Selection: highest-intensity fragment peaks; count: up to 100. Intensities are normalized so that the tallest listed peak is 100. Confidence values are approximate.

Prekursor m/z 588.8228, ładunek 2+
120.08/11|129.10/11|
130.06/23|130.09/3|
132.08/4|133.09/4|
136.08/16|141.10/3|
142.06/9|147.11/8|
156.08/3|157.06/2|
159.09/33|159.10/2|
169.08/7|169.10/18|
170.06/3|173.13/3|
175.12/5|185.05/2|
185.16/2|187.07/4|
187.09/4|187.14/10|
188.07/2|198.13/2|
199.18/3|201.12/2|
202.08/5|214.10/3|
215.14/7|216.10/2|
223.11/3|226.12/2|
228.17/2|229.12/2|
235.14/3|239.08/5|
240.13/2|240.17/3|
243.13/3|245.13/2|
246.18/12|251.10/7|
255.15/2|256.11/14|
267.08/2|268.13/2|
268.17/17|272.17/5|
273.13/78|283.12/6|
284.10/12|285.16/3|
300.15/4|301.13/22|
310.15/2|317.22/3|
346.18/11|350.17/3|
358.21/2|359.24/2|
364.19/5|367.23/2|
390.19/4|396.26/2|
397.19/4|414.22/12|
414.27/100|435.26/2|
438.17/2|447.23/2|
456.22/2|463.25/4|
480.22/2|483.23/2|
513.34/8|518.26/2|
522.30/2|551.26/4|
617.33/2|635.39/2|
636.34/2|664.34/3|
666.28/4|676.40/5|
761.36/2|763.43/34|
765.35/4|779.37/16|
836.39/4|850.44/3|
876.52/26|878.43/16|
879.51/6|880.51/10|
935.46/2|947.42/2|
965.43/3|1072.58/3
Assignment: NWLSYVPAVK
Posterior probability: 0.99
Modifications: none
Formula: C57H85N13O14
Theoretical neutral mass: 1175.6339 Da
Explained intensity: 63%
Bond coverage: 8 of 9
Protein match: Uncharacterized protein (AXG93_399s1250, A0A176WL04)
Specificity: one end was not made by the enzyme
Peak assignments:
y1	147.11
y2	246.18
y3	317.22
y4	414.27
y5	513.34
y6	676.40
y7	763.43
y8	876.52
b2	301.13
b3	414.22
y1-H2O	129.10
y1-NH3	130.09
y2-H2O	228.17
y4-H2O	396.26
b2-H2O	283.12
b2-NH3	284.10
b3-NH3	397.19
b4-H2O	483.23
a2	273.13
PA-CO internal	141.10
PA internal	169.10
LS-CO internal	173.13
LS internal	201.12
SY-CO internal	223.11
SY internal	251.10
VPA internal	268.17
LSY-H2O internal	346.18
SYV internal	350.17
LSY internal	364.19
VPAV internal	367.23
SYVP internal	447.23
LSYV internal	463.25
immonium Y	136.08
immonium W	159.09

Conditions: The biological material was derived from Marchantia polymorpha. Digested with trypsin. Acquisition details: instrument Orbitrap Exploris 480, fragmentation HCD.